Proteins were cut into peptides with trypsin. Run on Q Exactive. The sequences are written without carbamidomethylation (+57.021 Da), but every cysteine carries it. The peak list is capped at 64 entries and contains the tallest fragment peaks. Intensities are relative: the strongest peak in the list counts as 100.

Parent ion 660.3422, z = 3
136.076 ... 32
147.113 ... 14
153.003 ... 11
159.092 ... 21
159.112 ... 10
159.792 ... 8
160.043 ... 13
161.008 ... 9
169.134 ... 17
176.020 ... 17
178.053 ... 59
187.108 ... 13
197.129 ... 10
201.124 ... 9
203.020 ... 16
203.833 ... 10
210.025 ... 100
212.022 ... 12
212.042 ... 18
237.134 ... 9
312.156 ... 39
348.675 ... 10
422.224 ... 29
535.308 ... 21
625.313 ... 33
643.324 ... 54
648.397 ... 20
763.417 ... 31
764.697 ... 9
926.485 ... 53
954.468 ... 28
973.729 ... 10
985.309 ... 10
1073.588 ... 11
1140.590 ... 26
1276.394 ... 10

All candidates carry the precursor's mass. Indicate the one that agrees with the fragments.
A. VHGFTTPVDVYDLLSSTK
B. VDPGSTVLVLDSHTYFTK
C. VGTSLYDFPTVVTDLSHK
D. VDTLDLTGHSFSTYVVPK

A. Per candidate, the matched b and y ions number 10 for A, 2 for B, 1 for C and 1 for D.

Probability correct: 99%
Interpreted peaks:
136.076 → Imm-Y
147.113 → y1+
159.092 → y3-H2O++
169.134 → int PV-CO
197.129 → int PV
201.124 → int LS
237.134 → b2+
312.156 → int PVD
422.224 → y4+
535.308 → y5+
625.313 → b6-H2O+
643.324 → b6+
648.397 → y6+
763.417 → y7+
926.485 → y8+
954.468 → b9+
1140.590 → y10+